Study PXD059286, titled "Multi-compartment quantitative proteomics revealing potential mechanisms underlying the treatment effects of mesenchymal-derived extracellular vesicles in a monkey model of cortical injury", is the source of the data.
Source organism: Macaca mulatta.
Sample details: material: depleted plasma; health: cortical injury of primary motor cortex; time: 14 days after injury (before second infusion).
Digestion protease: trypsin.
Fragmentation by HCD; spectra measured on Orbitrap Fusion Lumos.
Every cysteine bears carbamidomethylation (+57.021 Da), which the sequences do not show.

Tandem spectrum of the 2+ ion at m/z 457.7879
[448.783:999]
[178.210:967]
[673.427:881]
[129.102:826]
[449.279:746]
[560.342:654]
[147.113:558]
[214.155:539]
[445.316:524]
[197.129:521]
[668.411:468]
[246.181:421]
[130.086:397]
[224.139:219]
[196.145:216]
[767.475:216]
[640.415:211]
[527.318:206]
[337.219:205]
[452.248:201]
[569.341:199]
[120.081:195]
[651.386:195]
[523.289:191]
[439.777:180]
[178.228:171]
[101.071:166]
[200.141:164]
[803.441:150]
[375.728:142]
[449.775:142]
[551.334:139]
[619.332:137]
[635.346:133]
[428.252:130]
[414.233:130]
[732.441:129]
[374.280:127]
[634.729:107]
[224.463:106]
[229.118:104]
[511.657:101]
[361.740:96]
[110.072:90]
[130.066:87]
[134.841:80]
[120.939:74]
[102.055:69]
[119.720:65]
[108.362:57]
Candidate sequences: {"QLLDAKVK": "secure, 99%"}
Modified residues: none | Precursor mass error: +1.7 ppm | Explained intensity: 62% | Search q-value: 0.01 | Measured neutral mass: 913.561 Da
Interpreted peaks: 101.07 (a1); 129.10 (y1-H2O); 130.09 (y1-NH3); 147.11 (y1); 200.14 (internal AK); 214.16 (a2); 224.14 (b2-H2O); 229.12 (internal LD); 246.18 (y2); 337.22 (y6++); 374.28 (y3); 375.73 (b7-H2O++); 414.23 (internal DAKV); 428.25 (internal LDAK); 445.32 (y4); 448.78 (precursor-H2O++); 449.28 (precursor-NH3++); 452.25 (b4-H2O); 523.29 (b5-H2O); 560.34 (y5); 651.39 (b6-H2O); 673.43 (y6)